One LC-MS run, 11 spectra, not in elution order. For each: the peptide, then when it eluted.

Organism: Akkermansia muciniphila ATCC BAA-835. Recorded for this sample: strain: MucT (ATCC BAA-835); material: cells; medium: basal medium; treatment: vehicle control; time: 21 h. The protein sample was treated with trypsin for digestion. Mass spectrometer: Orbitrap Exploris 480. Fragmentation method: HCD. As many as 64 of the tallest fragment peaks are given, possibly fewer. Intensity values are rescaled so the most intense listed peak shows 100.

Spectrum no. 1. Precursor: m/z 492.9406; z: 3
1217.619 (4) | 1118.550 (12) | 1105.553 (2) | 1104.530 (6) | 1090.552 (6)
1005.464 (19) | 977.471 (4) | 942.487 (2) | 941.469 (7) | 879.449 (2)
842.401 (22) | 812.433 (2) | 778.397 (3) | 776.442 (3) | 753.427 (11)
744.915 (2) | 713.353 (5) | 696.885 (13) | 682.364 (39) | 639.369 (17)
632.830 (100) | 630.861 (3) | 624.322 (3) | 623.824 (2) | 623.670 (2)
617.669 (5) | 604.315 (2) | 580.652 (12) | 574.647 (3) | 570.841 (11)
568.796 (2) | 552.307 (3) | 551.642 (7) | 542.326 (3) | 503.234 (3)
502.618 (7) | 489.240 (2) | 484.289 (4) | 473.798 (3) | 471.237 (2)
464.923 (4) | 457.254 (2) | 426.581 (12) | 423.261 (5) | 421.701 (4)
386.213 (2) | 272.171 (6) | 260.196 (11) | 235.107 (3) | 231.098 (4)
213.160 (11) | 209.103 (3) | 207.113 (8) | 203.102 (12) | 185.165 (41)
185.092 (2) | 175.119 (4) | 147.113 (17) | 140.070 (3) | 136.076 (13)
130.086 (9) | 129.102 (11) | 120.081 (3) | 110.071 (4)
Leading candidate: IVGATRTPEEYLK
Reliability: 0.99
Could also be: none close
Ions assigned: 147.113 -> y1, 260.196 -> y2, 423.261 -> y3, 552.307 -> y4, 778.397 -> y6, 879.449 -> y7, 568.796 -> y9^2, 604.315 -> y10^2, 632.830 -> y11^2, 682.364 -> y12^2, 213.160 -> b2, 1217.619 -> b11, 129.102 -> y1-H2O, 130.086 -> y1-NH3, 623.824 -> y11-H2O^2, 624.322 -> y11-NH3^2, 185.165 -> a2, 386.213 -> int. GATR, 136.076 -> immonium Y
Eluted at 20.4 min

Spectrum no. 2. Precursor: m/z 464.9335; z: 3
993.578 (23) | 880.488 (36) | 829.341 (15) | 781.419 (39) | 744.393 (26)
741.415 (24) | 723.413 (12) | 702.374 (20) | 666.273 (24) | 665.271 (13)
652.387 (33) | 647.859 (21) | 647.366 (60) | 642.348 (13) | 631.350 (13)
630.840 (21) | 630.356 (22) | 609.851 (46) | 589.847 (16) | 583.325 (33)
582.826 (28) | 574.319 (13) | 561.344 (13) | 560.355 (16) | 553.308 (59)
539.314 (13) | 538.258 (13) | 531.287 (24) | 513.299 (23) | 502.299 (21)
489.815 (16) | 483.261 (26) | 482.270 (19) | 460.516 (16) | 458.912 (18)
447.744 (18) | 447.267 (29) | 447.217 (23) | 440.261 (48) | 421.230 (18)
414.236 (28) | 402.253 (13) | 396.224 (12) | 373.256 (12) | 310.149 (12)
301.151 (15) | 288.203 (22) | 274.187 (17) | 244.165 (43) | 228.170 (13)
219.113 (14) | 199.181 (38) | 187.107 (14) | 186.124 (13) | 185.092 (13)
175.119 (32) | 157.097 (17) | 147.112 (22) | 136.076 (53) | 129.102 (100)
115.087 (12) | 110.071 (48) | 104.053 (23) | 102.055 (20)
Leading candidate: VDGKLVEVATHPK
Reliability: 0.99
Could also be: none close
Ions assigned: 147.112 -> y1, 244.165 -> y2, 482.270 -> y4, 553.308 -> y5, 652.387 -> y6, 781.419 -> y7, 880.488 -> y8, 993.578 -> y9, 561.344 -> y10^2, 589.847 -> y11^2, 647.366 -> y12^2, 513.299 -> b5, 741.415 -> b7, 129.102 -> y1-H2O, 723.413 -> b7-H2O, 447.267 -> b9-H2O^2, 447.744 -> b9-NH3^2, 187.107 -> a2, 301.151 -> int. DGK, 310.149 -> int. ATH, 414.236 -> int. DGKL, 102.055 -> immonium E, 110.071 -> immonium H
Eluted at 14.2 min

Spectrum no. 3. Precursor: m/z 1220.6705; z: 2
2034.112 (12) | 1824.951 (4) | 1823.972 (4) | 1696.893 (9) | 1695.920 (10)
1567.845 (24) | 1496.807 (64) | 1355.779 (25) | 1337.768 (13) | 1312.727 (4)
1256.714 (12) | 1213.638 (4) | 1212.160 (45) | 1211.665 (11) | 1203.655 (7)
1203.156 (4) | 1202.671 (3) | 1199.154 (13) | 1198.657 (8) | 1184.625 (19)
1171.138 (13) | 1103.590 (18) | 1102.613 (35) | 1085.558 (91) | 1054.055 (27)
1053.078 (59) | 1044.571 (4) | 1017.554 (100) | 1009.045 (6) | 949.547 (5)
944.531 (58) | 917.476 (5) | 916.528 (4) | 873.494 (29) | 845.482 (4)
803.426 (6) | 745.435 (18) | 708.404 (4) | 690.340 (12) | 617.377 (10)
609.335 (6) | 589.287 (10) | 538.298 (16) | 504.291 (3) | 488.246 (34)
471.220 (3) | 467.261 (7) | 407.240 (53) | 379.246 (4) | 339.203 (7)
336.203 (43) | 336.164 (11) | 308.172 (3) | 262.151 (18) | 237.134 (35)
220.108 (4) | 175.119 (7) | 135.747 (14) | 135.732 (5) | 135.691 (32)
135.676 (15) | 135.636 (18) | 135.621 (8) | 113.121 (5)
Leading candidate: VHVAPLQQAPSKVPANLTTPESR
Reliability: 0.99
Could also be: none close
Ions assigned: 175.119 -> y1, 262.151 -> y2, 488.246 -> y4, 690.340 -> y6, 803.426 -> y7, 917.476 -> y8, 1085.558 -> y10, 1184.625 -> y11, 1312.727 -> y12, 1496.807 -> y14, 1567.845 -> y15, 1823.972 -> y17, 2034.112 -> y19, 1017.554 -> y19^2, 1053.078 -> y20^2, 1102.613 -> y21^2, 1171.138 -> y22^2, 237.134 -> b2, 336.203 -> b3, 407.240 -> b4, 504.291 -> b5, 617.377 -> b6, 745.435 -> b7, 873.494 -> b8, 944.531 -> b9, 1256.714 -> b12, 1355.779 -> b13, 471.220 -> y4-NH3, 1009.045 -> y19-NH3^2, 1337.768 -> b13-H2O, 379.246 -> a4, 1211.665 -> precursor-H2O^2, 1212.160 -> precursor-NH3^2, 308.172 -> int. HVA, 339.203 -> int. PLQ, 467.261 -> int. PLQQ, 538.298 -> int. PLQQA
Eluted at 21.2 min

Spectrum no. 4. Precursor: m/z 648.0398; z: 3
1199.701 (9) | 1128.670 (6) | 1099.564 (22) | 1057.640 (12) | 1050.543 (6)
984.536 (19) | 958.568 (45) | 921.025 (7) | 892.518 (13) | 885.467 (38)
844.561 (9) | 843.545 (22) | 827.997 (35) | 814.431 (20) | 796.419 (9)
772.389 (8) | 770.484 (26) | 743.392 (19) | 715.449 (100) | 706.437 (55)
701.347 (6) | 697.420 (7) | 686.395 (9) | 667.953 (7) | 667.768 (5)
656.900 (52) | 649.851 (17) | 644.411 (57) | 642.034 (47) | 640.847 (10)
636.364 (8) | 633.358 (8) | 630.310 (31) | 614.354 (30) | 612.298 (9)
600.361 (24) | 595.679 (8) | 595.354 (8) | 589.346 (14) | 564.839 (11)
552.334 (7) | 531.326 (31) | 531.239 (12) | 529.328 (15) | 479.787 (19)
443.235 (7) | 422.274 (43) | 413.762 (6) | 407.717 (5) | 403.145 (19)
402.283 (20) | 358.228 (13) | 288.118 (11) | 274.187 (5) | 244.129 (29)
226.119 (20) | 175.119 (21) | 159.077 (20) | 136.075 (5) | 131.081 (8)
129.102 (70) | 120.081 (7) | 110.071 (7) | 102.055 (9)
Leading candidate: TGEDKVIAAVDKALEKVR
Reliability: 0.99
Could also be: none close
Ions assigned: 175.119 -> y1, 274.187 -> y2, 402.283 -> y3, 531.326 -> y4, 644.411 -> y5, 715.449 -> y6, 358.228 -> y6^2, 843.545 -> y7, 422.274 -> y7^2, 958.568 -> y8, 479.787 -> y8^2, 1057.640 -> y9, 529.328 -> y9^2, 1128.670 -> y10, 564.839 -> y10^2, 1199.701 -> y11, 600.361 -> y11^2, 656.900 -> y12^2, 706.437 -> y13^2, 770.484 -> y14^2, 827.997 -> y15^2, 552.334 -> y15^3, 892.518 -> y16^2, 921.025 -> y17^2, 614.354 -> y17^3, 159.077 -> b2, 288.118 -> b3, 403.145 -> b4, 531.239 -> b5, 630.310 -> b6, 743.392 -> b7, 814.431 -> b8, 407.717 -> b8^2, 885.467 -> b9, 443.235 -> b9^2, 984.536 -> b10, 1099.564 -> b11, 649.851 -> b13^2, 413.762 -> y7-NH3^2, 612.298 -> b6-H2O, 796.419 -> b8-H2O, 640.847 -> b13-H2O^2, 131.081 -> a2, 642.034 -> precursor-H2O^3, 244.129 -> int. DK, 102.055 -> immonium E
Eluted at 34.5 min

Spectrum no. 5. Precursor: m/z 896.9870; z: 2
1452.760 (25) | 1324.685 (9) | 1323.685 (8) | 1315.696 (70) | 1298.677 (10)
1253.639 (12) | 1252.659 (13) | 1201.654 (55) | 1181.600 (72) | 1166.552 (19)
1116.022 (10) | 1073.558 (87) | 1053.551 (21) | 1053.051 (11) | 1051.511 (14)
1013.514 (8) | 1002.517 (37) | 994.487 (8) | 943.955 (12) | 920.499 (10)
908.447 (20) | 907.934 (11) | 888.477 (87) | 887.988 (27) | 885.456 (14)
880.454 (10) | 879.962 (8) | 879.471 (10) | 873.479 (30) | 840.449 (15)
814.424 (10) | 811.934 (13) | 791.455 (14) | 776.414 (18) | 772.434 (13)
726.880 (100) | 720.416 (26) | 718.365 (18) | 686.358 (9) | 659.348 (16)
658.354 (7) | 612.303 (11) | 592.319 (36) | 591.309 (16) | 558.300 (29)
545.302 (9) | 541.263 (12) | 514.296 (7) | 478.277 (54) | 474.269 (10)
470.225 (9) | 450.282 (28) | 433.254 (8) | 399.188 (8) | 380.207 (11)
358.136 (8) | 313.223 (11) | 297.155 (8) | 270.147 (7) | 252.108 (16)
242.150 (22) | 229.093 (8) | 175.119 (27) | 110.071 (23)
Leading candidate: LGAVHNKAETLNAGLER
Reliability: 0.99
Could also be: none close
Ions assigned: 175.119 -> y1, 474.269 -> y4, 545.302 -> y5, 659.348 -> y6, 772.434 -> y7, 873.479 -> y8, 1002.517 -> y9, 1073.558 -> y10, 1201.654 -> y11, 1315.696 -> y12, 658.354 -> y12^2, 1452.760 -> y13, 726.880 -> y13^2, 776.414 -> y14^2, 811.934 -> y15^2, 840.449 -> y16^2, 242.150 -> b3, 478.277 -> b5, 592.319 -> b6, 720.416 -> b7, 791.455 -> b8, 920.499 -> b9, 1298.677 -> y12-NH3, 718.365 -> y13-NH3^2, 450.282 -> a5, 887.988 -> precursor-H2O^2, 888.477 -> precursor-NH3^2, 252.108 -> int. HN, 380.207 -> int. HNK, 110.071 -> immonium H
Eluted at 14.1 min

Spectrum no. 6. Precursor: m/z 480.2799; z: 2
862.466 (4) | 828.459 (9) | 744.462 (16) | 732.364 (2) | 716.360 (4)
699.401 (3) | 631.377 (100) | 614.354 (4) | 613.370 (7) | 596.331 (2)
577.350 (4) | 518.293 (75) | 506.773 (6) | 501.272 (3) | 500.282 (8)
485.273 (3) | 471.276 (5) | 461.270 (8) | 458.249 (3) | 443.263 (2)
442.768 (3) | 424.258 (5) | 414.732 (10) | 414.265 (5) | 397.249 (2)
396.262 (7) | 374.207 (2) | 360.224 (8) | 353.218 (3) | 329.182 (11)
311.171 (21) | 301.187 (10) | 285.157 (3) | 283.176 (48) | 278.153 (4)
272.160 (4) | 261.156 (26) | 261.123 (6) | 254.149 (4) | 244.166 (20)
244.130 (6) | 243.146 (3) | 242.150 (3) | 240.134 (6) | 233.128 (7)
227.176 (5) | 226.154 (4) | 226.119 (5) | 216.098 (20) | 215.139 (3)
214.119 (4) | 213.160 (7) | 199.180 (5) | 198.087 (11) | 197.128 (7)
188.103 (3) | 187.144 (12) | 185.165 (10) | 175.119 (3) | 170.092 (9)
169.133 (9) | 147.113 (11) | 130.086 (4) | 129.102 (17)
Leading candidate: GGTILGTVNK
Reliability: 0.99
Could also be: none close
Ions assigned: 147.113 -> y1, 261.156 -> y2, 360.224 -> y3, 461.270 -> y4, 518.293 -> y5, 631.377 -> y6, 744.462 -> y7, 216.098 -> b3, 329.182 -> b4, 699.401 -> b8, 129.102 -> y1-H2O, 130.086 -> y1-NH3, 243.146 -> y2-H2O, 244.130 -> y2-NH3, 443.263 -> y4-H2O, 500.282 -> y5-H2O, 501.272 -> y5-NH3, 613.370 -> y6-H2O, 614.354 -> y6-NH3, 198.087 -> b3-H2O, 311.171 -> b4-H2O, 424.258 -> b5-H2O, 188.103 -> a3, 301.187 -> a4, 471.276 -> precursor-H2O^2, 187.144 -> int. TI-CO, 197.128 -> int. TI-H2O, 199.180 -> int. IL-CO, 214.119 -> int. VN, 215.139 -> int. TI, 227.176 -> int. IL, 254.149 -> int. GTI-H2O, 272.160 -> int. GTI
Eluted at 17.2 min

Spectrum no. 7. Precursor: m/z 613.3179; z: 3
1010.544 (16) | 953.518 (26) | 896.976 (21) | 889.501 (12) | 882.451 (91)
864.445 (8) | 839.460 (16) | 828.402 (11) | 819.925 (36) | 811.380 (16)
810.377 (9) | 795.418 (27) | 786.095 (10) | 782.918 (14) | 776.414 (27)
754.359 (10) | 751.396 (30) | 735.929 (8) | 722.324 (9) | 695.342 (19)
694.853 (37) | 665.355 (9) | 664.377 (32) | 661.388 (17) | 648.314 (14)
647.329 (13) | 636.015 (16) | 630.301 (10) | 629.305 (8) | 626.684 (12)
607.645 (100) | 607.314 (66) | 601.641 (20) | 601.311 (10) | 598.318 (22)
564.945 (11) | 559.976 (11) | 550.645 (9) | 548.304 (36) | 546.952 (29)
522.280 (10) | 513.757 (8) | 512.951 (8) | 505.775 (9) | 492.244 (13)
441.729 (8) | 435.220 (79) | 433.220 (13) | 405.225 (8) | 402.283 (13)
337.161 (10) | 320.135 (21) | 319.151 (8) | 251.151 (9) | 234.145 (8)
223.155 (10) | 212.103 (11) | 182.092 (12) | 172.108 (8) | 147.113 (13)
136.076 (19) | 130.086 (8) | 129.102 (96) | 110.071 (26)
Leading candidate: QAHISQYKSMFDRVK
Reliability: 0.99
Could also be: none close
Ions assigned: 147.113 -> y1, 402.283 -> y3, 664.377 -> y5, 795.418 -> y6, 882.451 -> y7, 441.729 -> y7^2, 1010.544 -> y8, 505.775 -> y8^2, 694.853 -> y11^2, 751.396 -> y12^2, 819.925 -> y13^2, 546.952 -> y13^3, 337.161 -> b3, 828.402 -> b7, 129.102 -> y1-H2O, 130.086 -> y1-NH3, 864.445 -> y7-H2O, 182.092 -> b2-H2O, 319.151 -> b3-H2O, 320.135 -> b3-NH3, 433.220 -> b4-NH3, 647.329 -> b6-H2O, 648.314 -> b6-NH3, 811.380 -> b7-NH3, 513.757 -> b9-NH3^2, 172.108 -> a2, 607.314 -> precursor-H2O^3, 607.645 -> precursor-NH3^3, 223.155 -> int. HI-CO, 251.151 -> int. HI, 492.244 -> int. ISQY, 110.071 -> immonium H, 136.076 -> immonium Y
Eluted at 19.9 min

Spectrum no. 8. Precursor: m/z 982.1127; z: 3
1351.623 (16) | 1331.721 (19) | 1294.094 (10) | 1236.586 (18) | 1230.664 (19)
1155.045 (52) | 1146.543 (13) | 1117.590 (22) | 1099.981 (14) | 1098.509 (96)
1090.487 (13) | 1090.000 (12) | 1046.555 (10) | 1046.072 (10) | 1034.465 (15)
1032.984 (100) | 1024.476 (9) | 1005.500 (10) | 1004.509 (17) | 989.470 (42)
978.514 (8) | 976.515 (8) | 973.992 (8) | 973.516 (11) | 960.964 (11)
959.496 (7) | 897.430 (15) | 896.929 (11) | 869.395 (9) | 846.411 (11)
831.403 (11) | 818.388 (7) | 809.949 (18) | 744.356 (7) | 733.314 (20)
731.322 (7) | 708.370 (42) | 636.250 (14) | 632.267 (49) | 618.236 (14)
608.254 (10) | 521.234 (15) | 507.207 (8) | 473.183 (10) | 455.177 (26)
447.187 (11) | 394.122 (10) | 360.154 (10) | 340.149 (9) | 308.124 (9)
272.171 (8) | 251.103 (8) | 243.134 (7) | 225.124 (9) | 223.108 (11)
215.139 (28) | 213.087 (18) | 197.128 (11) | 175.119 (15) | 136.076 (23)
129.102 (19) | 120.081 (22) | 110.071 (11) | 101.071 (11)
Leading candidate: ELDDYLMSGQMMDAAQAMHALYRQR
Reliability: 0.99
Could also be: none close
Ions assigned: 175.119 -> y1, 708.370 -> y12^2, 831.403 -> y14^2, 896.929 -> y15^2, 960.964 -> y16^2, 989.470 -> y17^2, 1032.984 -> y18^2, 1098.509 -> y19^2, 1155.045 -> y20^2, 1236.586 -> y21^2, 1294.094 -> y22^2, 1351.623 -> y23^2, 243.134 -> b2, 473.183 -> b4, 636.250 -> b5, 1024.476 -> y18-NH3^2, 1090.000 -> y19-NH3^2, 1146.543 -> y20-NH3^2, 225.124 -> b2-H2O, 340.149 -> b3-H2O, 455.177 -> b4-H2O, 618.236 -> b5-H2O, 731.322 -> b6-H2O, 215.139 -> a2, 608.254 -> a5, 507.207 -> int. LDDY, 101.071 -> immonium Q, 110.071 -> immonium H, 136.076 -> immonium Y, 897.430 -> y15^2 M+1
Eluted at 42.7 min

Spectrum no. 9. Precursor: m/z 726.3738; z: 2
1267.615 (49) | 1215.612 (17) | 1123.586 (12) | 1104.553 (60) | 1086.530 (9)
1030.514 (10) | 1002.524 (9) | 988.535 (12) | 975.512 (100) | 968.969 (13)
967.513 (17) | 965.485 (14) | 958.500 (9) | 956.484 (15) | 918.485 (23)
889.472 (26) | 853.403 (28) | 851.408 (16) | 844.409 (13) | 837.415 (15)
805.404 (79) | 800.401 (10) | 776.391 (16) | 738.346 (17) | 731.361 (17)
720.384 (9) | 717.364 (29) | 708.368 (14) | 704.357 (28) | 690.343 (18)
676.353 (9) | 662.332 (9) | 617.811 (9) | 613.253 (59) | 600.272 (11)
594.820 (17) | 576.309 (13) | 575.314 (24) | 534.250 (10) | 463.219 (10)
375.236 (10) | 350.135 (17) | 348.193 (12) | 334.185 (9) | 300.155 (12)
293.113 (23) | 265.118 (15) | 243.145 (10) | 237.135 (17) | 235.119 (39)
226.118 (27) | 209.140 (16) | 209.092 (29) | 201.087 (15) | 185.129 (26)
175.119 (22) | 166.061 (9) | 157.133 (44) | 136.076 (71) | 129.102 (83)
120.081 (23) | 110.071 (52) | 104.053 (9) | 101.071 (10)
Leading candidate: AIYEGLTEAEISR
Reliability: 0.99
Could also be: none close
Ions assigned: 175.119 -> y1, 375.236 -> y3, 575.314 -> y5, 704.357 -> y6, 805.404 -> y7, 918.485 -> y8, 975.512 -> y9, 1104.553 -> y10, 1267.615 -> y11, 185.129 -> b2, 348.193 -> b3, 534.250 -> b5, 157.133 -> a2, 717.364 -> precursor-H2O^2, 201.087 -> int. EA, 265.118 -> int. YE-CO, 293.113 -> int. YE, 300.155 -> int. EGL, 350.135 -> int. YEG, 463.219 -> int. IYEG, 136.076 -> immonium Y
Eluted at 27.7 min

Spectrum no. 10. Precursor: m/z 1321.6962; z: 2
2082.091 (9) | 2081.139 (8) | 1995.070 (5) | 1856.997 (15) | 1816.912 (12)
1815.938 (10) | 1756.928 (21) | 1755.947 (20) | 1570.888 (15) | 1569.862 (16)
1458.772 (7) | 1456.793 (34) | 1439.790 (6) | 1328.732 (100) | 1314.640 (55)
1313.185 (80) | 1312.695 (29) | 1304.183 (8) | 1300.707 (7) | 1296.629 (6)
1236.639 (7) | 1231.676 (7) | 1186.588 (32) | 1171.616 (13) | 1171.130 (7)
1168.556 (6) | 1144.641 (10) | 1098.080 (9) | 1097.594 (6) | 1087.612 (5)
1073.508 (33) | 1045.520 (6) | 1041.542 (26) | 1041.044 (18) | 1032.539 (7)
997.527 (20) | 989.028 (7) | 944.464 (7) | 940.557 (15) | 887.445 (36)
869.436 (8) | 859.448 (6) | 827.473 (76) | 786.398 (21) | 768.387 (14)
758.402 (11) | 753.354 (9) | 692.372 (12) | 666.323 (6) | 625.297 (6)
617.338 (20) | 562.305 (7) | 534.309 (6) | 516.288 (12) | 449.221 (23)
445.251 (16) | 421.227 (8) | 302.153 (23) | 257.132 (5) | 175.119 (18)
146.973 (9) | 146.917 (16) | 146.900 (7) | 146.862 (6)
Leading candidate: GIMFISHTGEIQPSGFLPITAGNVR
Reliability: 0.99
Could also be: none close
Ions assigned: 175.119 -> y1, 445.251 -> y4, 516.288 -> y5, 617.338 -> y6, 827.473 -> y8, 940.557 -> y9, 1144.641 -> y11, 1231.676 -> y12, 1328.732 -> y13, 1456.793 -> y14, 1569.862 -> y15, 1755.947 -> y17, 1856.997 -> y18, 997.527 -> y19^2, 1041.044 -> y20^2, 1097.594 -> y21^2, 1171.130 -> y22^2, 1236.639 -> y23^2, 302.153 -> b3, 449.221 -> b4, 562.305 -> b5, 786.398 -> b7, 887.445 -> b8, 944.464 -> b9, 1073.508 -> b10, 1186.588 -> b11, 1314.640 -> b12, 1032.539 -> y20-NH3^2, 768.387 -> b7-H2O, 869.436 -> b8-H2O, 1296.629 -> b12-H2O, 421.227 -> a4, 534.309 -> a5, 758.402 -> a7, 859.448 -> a8, 1045.520 -> a10, 1312.695 -> precursor-H2O^2, 1313.185 -> precursor-NH3^2, 1041.542 -> y20^2 M+1
Eluted at 40.0 min

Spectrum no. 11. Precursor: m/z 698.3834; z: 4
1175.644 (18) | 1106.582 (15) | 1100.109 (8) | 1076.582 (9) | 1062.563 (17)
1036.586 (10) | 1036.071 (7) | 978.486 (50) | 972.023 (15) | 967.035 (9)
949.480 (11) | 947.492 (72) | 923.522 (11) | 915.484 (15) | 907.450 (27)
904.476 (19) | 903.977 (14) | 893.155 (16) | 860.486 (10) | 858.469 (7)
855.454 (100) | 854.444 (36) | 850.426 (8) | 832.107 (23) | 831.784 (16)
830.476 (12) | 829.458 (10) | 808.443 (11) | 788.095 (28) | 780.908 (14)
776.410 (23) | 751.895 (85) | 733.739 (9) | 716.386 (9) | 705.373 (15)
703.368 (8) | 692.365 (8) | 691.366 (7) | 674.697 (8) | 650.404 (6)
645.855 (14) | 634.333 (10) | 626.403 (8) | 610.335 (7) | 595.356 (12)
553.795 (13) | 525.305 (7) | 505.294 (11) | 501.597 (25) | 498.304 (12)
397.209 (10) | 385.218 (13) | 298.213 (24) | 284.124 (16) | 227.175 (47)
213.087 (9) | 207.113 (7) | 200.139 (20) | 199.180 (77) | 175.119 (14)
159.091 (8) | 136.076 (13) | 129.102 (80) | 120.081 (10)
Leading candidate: LLAMYGAKLDVLPDALKAMAAEAMKR
Reliability: 0.99
Could also be: none close
Ions assigned: 175.119 -> y1, 505.294 -> y4, 634.333 -> y5, 705.373 -> y6, 776.410 -> y7, 907.450 -> y8, 978.486 -> y9, 1106.582 -> y10, 553.795 -> y10^2, 610.335 -> y11^2, 645.855 -> y12^2, 703.368 -> y13^2, 751.895 -> y14^2, 501.597 -> y14^3, 808.443 -> y15^2, 915.484 -> y17^2, 972.023 -> y18^2, 1036.071 -> y19^2, 1100.109 -> y21^2, 733.739 -> y21^3, 788.095 -> y22^3, 855.454 -> y24^3, 893.155 -> y25^3, 227.175 -> b2, 298.213 -> b3, 1076.582 -> b10, 1175.644 -> b11, 199.180 -> a2, 200.139 -> int. AK, 213.087 -> int. PD, 284.124 -> int. PDA, 397.209 -> int. LPDA, 525.305 -> int. PDALK, 136.076 -> immonium Y
Eluted at 47.3 min